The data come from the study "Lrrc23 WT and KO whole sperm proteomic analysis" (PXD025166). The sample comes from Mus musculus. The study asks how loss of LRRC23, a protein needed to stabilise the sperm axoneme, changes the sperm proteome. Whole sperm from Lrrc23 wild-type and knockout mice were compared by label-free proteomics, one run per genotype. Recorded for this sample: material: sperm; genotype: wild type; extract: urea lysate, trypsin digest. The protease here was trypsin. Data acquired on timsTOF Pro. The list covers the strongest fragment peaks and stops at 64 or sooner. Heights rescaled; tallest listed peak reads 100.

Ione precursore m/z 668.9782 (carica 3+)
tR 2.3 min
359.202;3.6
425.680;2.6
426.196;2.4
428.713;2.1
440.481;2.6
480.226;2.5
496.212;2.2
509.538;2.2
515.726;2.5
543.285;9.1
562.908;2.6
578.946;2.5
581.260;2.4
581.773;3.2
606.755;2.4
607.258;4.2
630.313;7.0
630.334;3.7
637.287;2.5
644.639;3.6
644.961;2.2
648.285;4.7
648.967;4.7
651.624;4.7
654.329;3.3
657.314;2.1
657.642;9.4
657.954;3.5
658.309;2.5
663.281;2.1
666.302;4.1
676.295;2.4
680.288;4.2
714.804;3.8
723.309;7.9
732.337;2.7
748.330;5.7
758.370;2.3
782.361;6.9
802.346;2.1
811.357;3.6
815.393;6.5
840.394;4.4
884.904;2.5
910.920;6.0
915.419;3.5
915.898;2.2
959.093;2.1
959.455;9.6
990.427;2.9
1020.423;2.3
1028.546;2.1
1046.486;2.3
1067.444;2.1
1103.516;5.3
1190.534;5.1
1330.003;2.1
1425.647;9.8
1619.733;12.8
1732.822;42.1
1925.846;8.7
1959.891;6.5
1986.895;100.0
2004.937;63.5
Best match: [+57.0215]-QSLGHGQHGSGSGQSPSPSR (confidence 50%) or QSLGH[+57.0215]GQHGSGSGQSPSPSR (confidence 5%)
Positional isomers that this scan does not fully resolve.
Measured neutral mass: 2003.913 Da
Annotation under the best match: 2004.937 -> prec | 1732.822 -> y18 | 1619.733 -> y17 | 1425.647 -> y15 | 959.455 -> b9 | 543.285 -> y5 | 723.309 -> b15-NH3 2+ | 630.313 -> y6 | 815.393 -> y8 | 748.330 -> b7-NH3 | 1103.516 -> b11 | 1190.534 -> b12 | 359.202 -> y3 | 480.226 -> b9 2+ | 426.196 -> b4-NH3 | 676.295 -> y14-NH3 2+ | 758.370 -> y7 | 1046.486 -> b10 | 915.898 -> b19 2+